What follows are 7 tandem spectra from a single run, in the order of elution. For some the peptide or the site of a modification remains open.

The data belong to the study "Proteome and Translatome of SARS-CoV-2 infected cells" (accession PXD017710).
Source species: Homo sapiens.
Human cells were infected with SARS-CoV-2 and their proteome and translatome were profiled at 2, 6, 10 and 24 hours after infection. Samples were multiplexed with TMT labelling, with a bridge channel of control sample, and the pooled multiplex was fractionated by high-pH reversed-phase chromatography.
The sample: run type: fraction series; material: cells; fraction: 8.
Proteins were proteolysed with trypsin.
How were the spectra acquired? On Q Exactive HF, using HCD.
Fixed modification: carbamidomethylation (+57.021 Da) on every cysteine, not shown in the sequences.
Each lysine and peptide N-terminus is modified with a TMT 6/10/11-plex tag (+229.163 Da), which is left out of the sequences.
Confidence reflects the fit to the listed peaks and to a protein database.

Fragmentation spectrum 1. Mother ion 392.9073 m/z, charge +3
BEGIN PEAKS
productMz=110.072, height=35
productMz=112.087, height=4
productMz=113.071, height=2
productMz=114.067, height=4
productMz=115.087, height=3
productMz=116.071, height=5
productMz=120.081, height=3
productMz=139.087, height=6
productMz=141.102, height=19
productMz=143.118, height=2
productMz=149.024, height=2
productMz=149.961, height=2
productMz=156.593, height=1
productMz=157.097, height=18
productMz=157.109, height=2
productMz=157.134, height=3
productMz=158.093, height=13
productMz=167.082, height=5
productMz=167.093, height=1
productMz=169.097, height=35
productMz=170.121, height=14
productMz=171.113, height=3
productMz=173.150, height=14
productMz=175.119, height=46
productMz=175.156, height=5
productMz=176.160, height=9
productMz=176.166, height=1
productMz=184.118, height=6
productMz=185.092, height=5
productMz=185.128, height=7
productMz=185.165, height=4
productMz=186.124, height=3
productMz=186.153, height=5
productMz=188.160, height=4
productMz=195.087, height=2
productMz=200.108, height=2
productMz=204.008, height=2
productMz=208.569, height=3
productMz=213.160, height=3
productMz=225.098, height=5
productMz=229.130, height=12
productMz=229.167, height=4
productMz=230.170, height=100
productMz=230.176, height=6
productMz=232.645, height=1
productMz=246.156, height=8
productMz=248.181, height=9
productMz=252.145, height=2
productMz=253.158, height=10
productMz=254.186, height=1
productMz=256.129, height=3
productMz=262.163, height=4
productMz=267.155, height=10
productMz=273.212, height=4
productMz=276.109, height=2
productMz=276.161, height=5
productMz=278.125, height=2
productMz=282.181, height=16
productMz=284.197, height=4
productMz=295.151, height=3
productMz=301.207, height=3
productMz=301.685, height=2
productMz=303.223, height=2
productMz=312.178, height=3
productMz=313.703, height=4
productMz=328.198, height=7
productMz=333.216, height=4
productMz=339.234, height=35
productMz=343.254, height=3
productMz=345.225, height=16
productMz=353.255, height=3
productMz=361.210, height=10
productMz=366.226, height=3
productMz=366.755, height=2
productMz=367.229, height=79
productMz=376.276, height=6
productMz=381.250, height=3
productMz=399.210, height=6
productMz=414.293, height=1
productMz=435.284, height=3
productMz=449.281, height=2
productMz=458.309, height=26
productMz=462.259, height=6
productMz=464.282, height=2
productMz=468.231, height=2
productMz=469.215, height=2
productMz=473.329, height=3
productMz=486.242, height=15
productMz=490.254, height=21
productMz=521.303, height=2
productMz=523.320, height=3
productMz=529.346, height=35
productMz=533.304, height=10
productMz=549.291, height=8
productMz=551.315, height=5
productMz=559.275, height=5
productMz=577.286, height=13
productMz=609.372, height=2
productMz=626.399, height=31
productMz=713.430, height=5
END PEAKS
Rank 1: HPSPAIVAR
Posterior probability: 99%
Fragment annotation: tag ion (230.170), b1 (367.229), y1 (175.119), imm(H) (110.072), y5 (529.346), int(PA) (169.097), a1 (339.234), y6 (626.399), y4 (458.309), int(PA-CO) (141.102), int(PS-CO) (157.097), int(PAI) (282.181), y3 (345.225), y1-NH3 (158.093), y2-NH3 (229.130), b3-H2O 2+ (267.155), b3-H2O (533.304), y2 (246.156), int(AI) (185.128), y3-NH3 (328.198), b1 2+ (184.118), int(PS) (185.092), int(PS-H2O) (167.082), b3 2+ (276.161), b3 (551.315), y7 (713.430), imm(R-NH3) (112.087), int(AIV) (284.197), int(IV-CO) (185.165), y6 2+ (313.703), int(PAIV) (381.250), int(VA) (171.113), int(AI-CO) (157.134), int(IV) (213.160), a3 (523.320), int(SPA) (256.129), y1-H2O (157.109), int(VA-CO) (143.118), y6-NH3 (609.372), b2 (464.282), b2 2+ (232.645)

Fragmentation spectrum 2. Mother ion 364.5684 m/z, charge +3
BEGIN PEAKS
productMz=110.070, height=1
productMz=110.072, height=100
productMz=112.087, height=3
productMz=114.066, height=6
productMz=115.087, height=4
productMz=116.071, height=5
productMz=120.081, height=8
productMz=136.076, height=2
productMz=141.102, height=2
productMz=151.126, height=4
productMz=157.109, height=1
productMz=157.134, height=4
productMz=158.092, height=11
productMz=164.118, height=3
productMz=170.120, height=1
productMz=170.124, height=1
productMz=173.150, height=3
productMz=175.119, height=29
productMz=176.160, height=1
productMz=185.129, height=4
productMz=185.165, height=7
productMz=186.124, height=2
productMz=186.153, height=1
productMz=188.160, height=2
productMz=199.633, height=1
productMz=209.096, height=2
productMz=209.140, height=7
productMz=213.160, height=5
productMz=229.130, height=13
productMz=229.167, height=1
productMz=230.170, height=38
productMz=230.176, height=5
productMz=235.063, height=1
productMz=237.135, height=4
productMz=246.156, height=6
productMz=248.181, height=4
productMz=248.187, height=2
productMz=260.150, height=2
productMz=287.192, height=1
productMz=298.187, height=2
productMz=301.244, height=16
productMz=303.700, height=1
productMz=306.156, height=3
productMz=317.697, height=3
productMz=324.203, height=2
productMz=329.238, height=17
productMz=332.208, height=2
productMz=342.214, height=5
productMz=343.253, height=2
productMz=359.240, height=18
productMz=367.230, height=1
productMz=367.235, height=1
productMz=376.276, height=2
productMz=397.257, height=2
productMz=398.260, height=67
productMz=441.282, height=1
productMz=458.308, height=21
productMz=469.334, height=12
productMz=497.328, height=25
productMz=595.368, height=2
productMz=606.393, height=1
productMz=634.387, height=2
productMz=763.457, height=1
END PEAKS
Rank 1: GLPHLGLR
Posterior probability: 80%
Fragment annotation: imm(H) (110.072), tag ion (230.170), y1 (175.119), b3 (497.328), y4 (458.308), a3 (469.334), y1-NH3 (158.092), b4 2+ (317.697), imm(R-NH3) (112.087), y5 (595.368), b4 (634.387), y5 2+ (298.187), y4-NH3 (441.282), a4 (606.393), b1 (287.192), y1-H2O (157.109)

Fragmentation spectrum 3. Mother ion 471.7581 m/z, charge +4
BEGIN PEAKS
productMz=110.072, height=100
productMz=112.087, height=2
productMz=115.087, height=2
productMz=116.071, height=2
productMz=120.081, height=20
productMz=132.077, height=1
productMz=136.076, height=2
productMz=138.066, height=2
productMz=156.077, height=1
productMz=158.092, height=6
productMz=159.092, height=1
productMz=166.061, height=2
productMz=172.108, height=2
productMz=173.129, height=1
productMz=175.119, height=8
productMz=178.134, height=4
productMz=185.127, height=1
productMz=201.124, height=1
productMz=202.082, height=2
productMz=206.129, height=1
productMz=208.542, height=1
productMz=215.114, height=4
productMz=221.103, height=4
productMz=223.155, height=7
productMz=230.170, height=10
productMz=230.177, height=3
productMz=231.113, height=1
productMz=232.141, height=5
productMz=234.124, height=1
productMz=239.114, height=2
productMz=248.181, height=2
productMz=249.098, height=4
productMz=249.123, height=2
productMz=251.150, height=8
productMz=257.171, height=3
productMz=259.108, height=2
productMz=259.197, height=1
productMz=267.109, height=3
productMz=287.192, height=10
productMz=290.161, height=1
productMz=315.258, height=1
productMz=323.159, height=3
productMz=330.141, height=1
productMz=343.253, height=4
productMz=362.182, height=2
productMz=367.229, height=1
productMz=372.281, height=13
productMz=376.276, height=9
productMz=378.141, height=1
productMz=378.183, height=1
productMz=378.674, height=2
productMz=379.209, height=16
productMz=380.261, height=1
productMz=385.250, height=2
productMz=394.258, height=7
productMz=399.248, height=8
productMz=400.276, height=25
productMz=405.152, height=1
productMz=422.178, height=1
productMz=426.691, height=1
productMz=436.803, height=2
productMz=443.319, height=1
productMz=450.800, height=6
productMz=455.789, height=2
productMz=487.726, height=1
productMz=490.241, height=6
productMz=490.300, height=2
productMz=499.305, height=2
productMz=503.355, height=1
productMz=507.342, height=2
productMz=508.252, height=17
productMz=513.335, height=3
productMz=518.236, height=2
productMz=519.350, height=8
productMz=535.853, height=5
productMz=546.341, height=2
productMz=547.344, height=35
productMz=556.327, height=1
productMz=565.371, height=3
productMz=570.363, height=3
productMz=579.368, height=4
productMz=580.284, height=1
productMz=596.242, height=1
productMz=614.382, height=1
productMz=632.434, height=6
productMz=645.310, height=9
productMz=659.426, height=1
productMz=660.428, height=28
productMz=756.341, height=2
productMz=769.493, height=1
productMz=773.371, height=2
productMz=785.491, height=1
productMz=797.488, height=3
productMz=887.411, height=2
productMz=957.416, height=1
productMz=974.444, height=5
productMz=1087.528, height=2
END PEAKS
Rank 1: GIFLHLSNQHEFGR
Posterior probability: 99%
Fragment annotation: imm(H) (110.072), b3 (547.344), b4 (660.428), b2 (400.276), imm(F) (120.081), y4 (508.252), y3 (379.209), a2 (372.281), tag ion (230.170), b1 (287.192), y5 (645.310), a3 (519.350), b5 2+ (399.248), int(LH) (251.150), y1 (175.119), int(LH-CO) (223.155), y1-NH3 (158.092), a4 (632.434), y4-H2O (490.241), y2 (232.141), y8 (974.444), y2-NH3 (215.114), int(HE-H2O) (249.098), y5 2+ (323.159), int(HE) (267.109), b5 (797.488), y9 (1087.528), b6 2+ (455.789), y7 (887.411), b7 2+ (499.305), y6-NH3 (756.341), y3-NH3 (362.182), imm(R-NH3) (112.087), b7-H2O 2+ (490.300), y6 (773.371), int(HE-CO) (239.114), y6-NH3 2+ (378.674), int(SN) (202.082), y6-H2O 2+ (378.183), y8 2+ (487.726), y8-NH3 (957.416), int(LS) (201.124), b8 2+ (556.327), int(LS-CO) (173.129), a5 (769.493), int(SNQ) (330.141), a1 (259.197)

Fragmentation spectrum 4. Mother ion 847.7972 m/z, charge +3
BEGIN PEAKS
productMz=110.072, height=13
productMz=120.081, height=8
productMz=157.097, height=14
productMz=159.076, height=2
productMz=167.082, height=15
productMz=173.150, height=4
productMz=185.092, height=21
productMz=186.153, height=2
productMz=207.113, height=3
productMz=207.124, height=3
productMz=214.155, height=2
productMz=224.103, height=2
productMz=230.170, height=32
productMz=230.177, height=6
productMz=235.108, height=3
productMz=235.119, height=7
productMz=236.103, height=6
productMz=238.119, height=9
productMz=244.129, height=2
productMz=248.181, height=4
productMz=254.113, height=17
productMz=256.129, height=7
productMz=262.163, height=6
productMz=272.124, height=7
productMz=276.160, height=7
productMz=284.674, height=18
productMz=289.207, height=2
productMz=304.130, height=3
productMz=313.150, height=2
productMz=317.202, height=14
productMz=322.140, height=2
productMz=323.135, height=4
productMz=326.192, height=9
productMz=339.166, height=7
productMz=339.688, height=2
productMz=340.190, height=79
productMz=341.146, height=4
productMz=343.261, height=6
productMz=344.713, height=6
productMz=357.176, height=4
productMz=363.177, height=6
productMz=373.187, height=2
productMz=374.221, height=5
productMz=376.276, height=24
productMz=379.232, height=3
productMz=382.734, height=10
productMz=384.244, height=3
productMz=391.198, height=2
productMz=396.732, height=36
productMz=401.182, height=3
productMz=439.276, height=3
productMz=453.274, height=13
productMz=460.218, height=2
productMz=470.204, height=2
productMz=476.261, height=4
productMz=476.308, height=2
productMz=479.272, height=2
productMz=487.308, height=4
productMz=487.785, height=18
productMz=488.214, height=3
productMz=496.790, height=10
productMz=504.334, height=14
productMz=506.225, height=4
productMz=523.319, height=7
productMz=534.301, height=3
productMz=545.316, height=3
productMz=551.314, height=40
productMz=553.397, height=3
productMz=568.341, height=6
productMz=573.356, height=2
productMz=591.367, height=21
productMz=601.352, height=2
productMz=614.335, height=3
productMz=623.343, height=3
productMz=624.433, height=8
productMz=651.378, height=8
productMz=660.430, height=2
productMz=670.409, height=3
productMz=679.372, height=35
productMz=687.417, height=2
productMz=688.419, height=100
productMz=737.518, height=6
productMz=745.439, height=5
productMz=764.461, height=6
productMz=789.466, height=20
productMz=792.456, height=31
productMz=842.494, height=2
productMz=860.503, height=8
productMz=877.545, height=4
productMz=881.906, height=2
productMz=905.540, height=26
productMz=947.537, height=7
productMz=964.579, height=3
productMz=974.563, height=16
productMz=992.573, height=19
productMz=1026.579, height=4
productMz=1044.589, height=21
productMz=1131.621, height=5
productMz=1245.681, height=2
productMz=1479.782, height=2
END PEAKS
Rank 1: SPHQLLSPSSFSPSATPSQK
Posterior probability: 99%
Fragment annotation: y4 (688.419), b4 2+ (340.190), b3 (551.314), b5 2+ (396.732), b4 (679.372), tag ion (230.170), b5 (792.456), b6 (905.540), y1 (376.276), y8 (1044.589), int(SP) (185.092), y3 (591.367), y5 (789.466), b7 (992.573), b7-H2O 2+ (487.785), int(SPS-H2O) (254.113), b7-H2O (974.563), int(SP-H2O) (167.082), b1 (317.202), int(SP-CO) (157.097), y2 (504.334), imm(H) (110.072), b6 2+ (453.274), b7 2+ (496.790), int(PSA-H2O) (238.119), imm(F) (120.081), y6 (860.503), a4 (651.378), int(SPS) (272.124), a3 (523.319), int(PSA) (256.129), int(PH) (235.119), y7 (947.537), b3 2+ (276.160), a5 (764.461), y4 2+ (344.713), int(PHQ) (363.177), y9 (1131.621), a6 (877.545), int(PSAT) (357.176), y8-H2O (1026.579), y2-NH3 (487.308), int(PSSFS) (506.225), int(PHQL) (476.261), int(SSF-H2O) (304.130), y4-H2O (670.409), a7 (964.579), b10-H2O 2+ (623.343), int(SF-CO) (207.113), int(PH-CO) (207.124), int(SF) (235.108), b8 2+ (545.316), b10-H2O (1245.681), int(PSQ) (313.150), int(SSF) (322.140), y6-H2O (842.494), a1 (289.207), b12-H2O (1479.782), int(SA) (159.076), y3-H2O (573.356)

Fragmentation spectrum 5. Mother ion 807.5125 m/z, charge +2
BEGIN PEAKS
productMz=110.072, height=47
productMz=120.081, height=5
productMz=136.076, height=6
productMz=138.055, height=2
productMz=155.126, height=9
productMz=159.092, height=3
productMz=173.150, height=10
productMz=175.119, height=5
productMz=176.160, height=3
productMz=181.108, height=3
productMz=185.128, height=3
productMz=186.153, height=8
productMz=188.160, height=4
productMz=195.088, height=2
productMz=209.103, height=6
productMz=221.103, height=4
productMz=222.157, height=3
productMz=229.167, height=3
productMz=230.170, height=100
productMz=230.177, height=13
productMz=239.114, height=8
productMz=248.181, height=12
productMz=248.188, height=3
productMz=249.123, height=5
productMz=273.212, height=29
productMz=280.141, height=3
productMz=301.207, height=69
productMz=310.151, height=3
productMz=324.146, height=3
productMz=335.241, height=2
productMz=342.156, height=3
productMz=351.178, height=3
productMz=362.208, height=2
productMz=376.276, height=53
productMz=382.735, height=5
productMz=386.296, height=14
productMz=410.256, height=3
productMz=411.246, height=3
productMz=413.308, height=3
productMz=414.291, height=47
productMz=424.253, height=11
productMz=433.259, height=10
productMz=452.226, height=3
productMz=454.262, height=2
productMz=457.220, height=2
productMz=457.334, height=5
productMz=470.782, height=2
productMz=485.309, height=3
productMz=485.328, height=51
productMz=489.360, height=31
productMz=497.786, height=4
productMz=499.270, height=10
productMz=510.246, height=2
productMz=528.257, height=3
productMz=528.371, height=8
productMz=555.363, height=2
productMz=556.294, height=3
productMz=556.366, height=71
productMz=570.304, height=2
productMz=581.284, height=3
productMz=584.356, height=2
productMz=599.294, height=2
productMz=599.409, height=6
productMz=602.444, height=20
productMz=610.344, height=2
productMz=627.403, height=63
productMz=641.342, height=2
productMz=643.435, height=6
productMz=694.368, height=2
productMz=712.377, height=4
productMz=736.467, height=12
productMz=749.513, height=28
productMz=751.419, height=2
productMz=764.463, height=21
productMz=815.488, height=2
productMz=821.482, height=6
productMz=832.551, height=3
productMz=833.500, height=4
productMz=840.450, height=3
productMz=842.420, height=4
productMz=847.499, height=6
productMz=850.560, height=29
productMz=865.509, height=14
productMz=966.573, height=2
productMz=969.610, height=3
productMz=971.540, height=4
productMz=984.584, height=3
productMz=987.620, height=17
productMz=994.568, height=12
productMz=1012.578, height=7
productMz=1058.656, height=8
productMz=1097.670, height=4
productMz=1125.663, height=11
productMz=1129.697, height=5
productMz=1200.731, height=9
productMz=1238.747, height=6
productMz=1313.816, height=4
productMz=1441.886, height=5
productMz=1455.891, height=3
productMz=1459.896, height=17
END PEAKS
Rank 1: AIAAAHTFLLK
Posterior probability: 99%
Fragment annotation: tag ion (230.170), b4 (556.366), b1 (301.207), b5 (627.403), y1 (376.276), b3 (485.328), b2 (414.291), imm(H) (110.072), y2 (489.360), a1 (273.212), y5 (850.560), y4 (749.513), b6 (764.463), y3 (602.444), y6 (987.620), b7 (865.509), a2 (386.296), a6 (736.467), b8-H2O (994.568), b9 (1125.663), b7-H2O 2+ (424.253), b7 2+ (433.259), int(HTFL) (499.270), y9 (1200.731), y7 (1058.656), a4 (528.371), int(HT) (239.114), b8 (1012.578), a5 (599.409), int(AH) (209.103), b7-H2O (847.499), b10 (1238.747), imm(F) (120.081), y8 (1129.697), b6 2+ (382.735), a3 (457.334), int(TF) (249.123), y10 (1313.816), b8-H2O 2+ (497.786), int(HT-H2O) (221.103), a9 (1097.670), int(AAH) (280.141), a8 (984.584), y6-H2O 2+ (485.309), y6-H2O (969.610), y5-H2O (832.551), int(AHT) (310.151), int(AH-CO) (181.108), int(AAAH) (351.178), int(IA) (185.128), int(AHTF) (457.220), int(TFL) (362.208)

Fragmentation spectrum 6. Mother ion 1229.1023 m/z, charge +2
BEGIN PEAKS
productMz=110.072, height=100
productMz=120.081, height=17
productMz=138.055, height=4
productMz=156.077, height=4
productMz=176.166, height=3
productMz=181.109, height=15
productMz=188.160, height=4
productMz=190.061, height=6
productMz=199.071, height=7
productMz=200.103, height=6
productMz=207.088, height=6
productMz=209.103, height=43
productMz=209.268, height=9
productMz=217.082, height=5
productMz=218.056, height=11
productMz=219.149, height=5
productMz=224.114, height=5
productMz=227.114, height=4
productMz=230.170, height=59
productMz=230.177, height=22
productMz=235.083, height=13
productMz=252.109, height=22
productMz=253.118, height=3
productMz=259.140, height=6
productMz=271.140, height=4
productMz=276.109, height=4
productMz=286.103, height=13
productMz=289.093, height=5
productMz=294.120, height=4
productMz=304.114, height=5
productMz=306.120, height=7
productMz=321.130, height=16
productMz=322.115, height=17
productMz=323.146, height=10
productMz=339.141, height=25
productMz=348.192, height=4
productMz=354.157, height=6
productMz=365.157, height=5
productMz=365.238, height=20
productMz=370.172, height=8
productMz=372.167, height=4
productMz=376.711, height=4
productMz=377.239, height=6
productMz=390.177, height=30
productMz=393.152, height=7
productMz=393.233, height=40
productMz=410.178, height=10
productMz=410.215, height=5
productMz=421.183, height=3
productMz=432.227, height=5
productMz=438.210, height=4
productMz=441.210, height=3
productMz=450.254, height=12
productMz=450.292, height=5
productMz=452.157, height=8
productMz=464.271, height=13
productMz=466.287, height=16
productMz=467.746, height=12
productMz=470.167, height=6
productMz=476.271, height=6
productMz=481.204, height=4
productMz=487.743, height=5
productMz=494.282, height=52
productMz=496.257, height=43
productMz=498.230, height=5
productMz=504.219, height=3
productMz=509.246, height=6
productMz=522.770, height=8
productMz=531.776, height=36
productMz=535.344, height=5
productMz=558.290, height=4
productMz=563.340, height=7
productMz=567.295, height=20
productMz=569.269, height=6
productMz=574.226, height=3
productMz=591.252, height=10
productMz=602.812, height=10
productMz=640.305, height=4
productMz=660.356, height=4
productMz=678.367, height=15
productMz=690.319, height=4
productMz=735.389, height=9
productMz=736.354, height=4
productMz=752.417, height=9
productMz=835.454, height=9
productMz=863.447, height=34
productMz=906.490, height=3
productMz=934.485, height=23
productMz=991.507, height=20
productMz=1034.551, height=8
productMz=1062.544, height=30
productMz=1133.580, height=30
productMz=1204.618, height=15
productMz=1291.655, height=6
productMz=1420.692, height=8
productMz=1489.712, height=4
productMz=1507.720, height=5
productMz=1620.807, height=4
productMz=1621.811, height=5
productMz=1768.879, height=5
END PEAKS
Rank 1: YTPSGQAGAAASESLFVSNHAY
Posterior probability: 99%
Fragment annotation: imm(H) (110.072), tag ion (230.170), b2 (494.282), int(HA) (209.103), b1 (393.233), b6 (863.447), y3 (390.177), b10 (1133.580), b9 (1062.544), int(SNH) (339.141), b7 (934.485), int(NH) (252.109), a1 (365.238), b8 (991.507), imm(F) (120.081), int(SNH-H2O) (321.130), a2 (466.287), b11 (1204.618), int(HA-CO) (181.109), b4 (678.367), int(SES-H2O) (286.103), y5 (591.252), int(NHA) (323.146), int(SNHA) (410.178), b5 (735.389), a6 (835.454), a9 (1034.551), int(PSGQ) (370.172), b13 (1420.692), a3 (563.340), int(SE-H2O) (199.071), b2-H2O (476.271), b12 (1291.655), int(QA) (200.103), int(SE) (217.082), b14 (1507.720), int(SES) (304.114), int(NH-CO) (224.114), b15 isotope (1621.811), int(PSGQAG) (498.230), b14-H2O (1489.712), y6 (690.319), int(VSNH) (438.210), int(SLF) (348.192), b15 (1620.807), y3-H2O (372.167), int(AGAA) (271.140), b4-H2O (660.356), y2 (253.118), a7 (906.490), y4 (504.219), int(PSGQA) (441.210), y5-NH3 (574.226)

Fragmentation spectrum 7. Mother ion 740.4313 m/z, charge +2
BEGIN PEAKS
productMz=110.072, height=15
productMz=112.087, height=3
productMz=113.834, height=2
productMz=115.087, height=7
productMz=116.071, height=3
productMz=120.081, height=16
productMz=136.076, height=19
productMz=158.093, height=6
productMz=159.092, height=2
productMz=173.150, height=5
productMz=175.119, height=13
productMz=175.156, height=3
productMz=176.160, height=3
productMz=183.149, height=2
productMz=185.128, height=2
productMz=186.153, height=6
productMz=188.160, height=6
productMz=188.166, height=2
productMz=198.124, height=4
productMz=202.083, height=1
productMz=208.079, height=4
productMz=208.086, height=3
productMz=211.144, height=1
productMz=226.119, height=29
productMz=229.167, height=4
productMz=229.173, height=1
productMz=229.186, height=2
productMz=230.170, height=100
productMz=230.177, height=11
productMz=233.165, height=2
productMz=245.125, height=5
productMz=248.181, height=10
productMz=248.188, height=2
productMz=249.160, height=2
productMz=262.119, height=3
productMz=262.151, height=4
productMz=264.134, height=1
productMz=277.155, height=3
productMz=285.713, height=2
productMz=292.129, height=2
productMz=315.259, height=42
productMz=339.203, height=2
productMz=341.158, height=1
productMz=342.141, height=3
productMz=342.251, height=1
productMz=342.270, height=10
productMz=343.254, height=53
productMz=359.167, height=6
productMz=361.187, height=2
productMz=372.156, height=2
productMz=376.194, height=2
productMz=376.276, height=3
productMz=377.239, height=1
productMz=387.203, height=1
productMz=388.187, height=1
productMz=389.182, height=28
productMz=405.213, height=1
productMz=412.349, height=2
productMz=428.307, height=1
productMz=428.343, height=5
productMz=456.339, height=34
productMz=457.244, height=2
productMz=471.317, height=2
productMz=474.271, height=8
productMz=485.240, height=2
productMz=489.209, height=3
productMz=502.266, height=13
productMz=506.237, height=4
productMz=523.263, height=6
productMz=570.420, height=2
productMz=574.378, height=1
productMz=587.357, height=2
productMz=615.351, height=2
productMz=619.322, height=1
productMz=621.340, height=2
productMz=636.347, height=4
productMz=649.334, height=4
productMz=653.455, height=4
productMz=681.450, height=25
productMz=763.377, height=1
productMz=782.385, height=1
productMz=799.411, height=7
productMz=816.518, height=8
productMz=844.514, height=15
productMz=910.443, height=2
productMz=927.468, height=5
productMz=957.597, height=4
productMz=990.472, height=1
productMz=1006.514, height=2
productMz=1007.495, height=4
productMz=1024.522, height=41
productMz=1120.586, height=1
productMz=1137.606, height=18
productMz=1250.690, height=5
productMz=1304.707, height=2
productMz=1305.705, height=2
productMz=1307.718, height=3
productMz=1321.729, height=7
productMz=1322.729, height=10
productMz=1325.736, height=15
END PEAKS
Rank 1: ILPQYIFNSR
Posterior probability: 99%
Fragment annotation: tag ion (230.170), b1 (343.254), a1 (315.259), y8 (1024.522), b2 (456.339), int(PQ) (226.119), int(PQY) (389.182), b4 (681.450), imm(Y) (136.076), y9 (1137.606), imm(F) (120.081), b5 (844.514), y1 (175.119), int(LPQY) (502.266), a5 (816.518), y6 (799.411), y3-NH3 (359.167), y1-NH3 (158.093), y4 (523.263), a2 (428.343), y2-NH3 (245.125), y7 (927.468), y2 (262.151), y8-NH3 (1007.495), b6 (957.597), a4 (653.455), int(PQYIF) (649.334), y5 (636.347), int(PQ-CO) (198.124), y4-NH3 (506.237), int(FN) (262.119), imm(R-NH3) (112.087), int(YI) (277.155), int(YI-CO) (249.160), int(QY) (292.129), int(LPQ) (339.203), int(LP-CO) (183.149), y7-NH3 (910.443), y3 (376.194), y8-H2O (1006.514), y6-NH3 (782.385), y9-NH3 (1120.586), int(NS) (202.083), int(PQYIFN) (763.377), int(QYI) (405.213), y5-NH3 (619.322), int(LP) (211.144), int(QY-CO) (264.134)